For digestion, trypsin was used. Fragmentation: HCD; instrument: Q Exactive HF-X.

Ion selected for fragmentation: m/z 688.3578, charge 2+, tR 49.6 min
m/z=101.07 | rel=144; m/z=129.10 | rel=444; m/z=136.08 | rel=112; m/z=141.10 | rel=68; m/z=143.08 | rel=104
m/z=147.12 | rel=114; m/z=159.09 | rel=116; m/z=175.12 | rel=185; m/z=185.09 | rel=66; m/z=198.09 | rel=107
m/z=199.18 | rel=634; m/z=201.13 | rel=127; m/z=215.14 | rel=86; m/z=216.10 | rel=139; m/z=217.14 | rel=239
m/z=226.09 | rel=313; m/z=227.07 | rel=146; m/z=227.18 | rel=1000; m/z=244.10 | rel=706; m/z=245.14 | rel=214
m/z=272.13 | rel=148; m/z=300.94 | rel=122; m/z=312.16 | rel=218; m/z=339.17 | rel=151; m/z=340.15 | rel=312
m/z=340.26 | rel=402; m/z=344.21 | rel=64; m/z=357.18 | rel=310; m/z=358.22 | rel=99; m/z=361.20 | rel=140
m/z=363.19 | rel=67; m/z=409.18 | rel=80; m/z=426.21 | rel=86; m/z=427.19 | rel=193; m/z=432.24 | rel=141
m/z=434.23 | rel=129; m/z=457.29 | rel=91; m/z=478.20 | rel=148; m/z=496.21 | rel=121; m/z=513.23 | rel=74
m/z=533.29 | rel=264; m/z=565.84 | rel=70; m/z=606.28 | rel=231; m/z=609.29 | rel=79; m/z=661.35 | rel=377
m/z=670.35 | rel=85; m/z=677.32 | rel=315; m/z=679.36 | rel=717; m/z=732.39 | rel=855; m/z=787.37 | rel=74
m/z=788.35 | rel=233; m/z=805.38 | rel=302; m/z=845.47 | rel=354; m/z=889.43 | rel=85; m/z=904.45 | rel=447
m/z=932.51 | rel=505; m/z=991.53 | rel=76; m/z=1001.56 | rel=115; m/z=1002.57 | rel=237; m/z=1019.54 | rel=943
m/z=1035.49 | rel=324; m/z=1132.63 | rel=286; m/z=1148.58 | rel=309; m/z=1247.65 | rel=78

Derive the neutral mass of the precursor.
1374.701 Da = 2 × (m/z − 1.00728).

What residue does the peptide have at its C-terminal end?
That is arginine (R).

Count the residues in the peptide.
Length: 12 residues.

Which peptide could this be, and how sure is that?
QDISSLAQTAWR (90%)

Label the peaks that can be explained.
a1 101.07, W immonium 159.09, y1 175.12, IS internal 201.13, a2 216.10, b2-H2O 226.09, b2-NH3 227.07, b2 244.10, b3-H2O 339.17, b3-NH3 340.15, b3 357.18, y2 361.20, b4-NH3 427.19, y3 432.24, b5-H2O 513.23, y4 533.29, y5 661.35, parent-H2O++ 679.36, y6 732.39, y7 845.47, y8 932.51, y9 1019.54, y10 1132.63, y11 1247.65
Probably mixed in: ILLMVQAGDATDK (2+), giving y1 147.12, b2 227.18, b3 340.26, y3 363.19, y4 434.23, y6 606.28, y7 677.32, y8 805.38, y9 904.45, y10 1035.49, y11 1148.58